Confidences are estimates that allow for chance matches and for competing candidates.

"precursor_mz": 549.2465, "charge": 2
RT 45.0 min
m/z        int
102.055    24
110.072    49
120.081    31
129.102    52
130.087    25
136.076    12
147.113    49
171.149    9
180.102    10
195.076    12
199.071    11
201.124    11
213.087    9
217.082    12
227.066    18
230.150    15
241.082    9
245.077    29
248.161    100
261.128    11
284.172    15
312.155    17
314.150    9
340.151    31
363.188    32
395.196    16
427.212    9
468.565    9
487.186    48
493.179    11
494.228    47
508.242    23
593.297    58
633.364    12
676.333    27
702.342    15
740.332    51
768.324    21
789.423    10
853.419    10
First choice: EDIM[+15.9949]VMDTK
Match confidence: 0.99
Modifications: oxidation on M4
Calculated monoisotopic mass: 1096.4780 Da
Error: +0.4 ppm
Explained intensity: 69%
Cleavages seen: 7 of 8
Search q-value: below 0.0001
Protein match: Inositol 1,4,5-trisphosphate-gated calcium channel ITPR1 (Itpr1, P11881)
Residues: 963-971
Organism: Mus musculus
Neutral mass: 1096.478 Da
Order taken from the database: E1-D2
What each peak is: 248.161 y2 | 593.297 y5 | 129.102 y1-H2O | 740.332 y6 | 147.113 y1 | 487.186 b4-H2O | 494.228 y4 | 363.188 y3 | 340.151 b3-H2O | 245.077 b2 | 676.333 y6-CH4SO | 130.087 y1-NH3 | 102.055 a1 | 227.066 b2-H2O | 230.150 y2-H2O | 217.082 a2 | 493.179 internal M[+15.9949]VMD | 261.128 internal IM[+15.9949] | 853.419 y7 | 789.423 y7-CH4SO | 427.212 y7^2

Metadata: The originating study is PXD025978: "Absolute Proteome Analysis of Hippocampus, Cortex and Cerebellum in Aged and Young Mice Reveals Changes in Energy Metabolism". Organism: Mus musculus. Sample conditions: strain: C57BL/10J; extract: SDS lysate, MED FASP LysC and trypsin digest. The peptides result from digestion with trypsin. Fragmentation by HCD; spectra measured on Q Exactive HF.